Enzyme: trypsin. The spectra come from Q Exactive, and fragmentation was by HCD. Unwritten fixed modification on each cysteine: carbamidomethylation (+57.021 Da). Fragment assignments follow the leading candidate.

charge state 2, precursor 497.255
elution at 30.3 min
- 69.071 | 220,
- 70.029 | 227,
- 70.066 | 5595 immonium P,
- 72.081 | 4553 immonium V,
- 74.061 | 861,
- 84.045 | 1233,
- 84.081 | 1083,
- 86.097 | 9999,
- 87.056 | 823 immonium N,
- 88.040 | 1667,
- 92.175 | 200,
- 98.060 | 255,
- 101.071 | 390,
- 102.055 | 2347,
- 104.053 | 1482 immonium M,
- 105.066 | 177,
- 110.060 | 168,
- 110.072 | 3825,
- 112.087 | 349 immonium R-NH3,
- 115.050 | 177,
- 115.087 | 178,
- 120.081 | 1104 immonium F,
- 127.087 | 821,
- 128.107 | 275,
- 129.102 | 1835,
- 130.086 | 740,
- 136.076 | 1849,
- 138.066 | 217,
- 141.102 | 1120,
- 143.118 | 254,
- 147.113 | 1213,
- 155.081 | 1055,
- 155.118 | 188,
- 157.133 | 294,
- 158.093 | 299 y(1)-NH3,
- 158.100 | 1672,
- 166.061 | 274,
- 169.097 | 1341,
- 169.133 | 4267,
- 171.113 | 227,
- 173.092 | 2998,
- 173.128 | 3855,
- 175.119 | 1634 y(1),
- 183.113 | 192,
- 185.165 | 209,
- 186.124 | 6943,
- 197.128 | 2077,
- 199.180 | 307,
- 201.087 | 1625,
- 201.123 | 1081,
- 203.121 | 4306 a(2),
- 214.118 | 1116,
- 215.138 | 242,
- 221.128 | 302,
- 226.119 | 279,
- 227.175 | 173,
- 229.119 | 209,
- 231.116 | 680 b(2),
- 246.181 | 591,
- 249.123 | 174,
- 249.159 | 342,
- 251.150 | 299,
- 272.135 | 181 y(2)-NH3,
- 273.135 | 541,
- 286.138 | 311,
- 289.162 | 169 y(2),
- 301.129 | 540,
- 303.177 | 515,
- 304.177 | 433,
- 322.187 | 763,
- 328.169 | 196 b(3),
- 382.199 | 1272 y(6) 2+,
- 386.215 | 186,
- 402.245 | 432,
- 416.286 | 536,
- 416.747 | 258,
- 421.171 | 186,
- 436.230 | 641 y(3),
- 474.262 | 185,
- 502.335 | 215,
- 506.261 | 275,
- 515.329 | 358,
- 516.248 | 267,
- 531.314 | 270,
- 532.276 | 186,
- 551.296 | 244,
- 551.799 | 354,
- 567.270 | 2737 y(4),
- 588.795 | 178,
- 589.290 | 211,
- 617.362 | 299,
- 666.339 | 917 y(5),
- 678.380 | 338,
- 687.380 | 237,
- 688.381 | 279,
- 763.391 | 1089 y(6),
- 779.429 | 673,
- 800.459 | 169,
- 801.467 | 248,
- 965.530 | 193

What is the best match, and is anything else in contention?
MVPVMFNR (99%)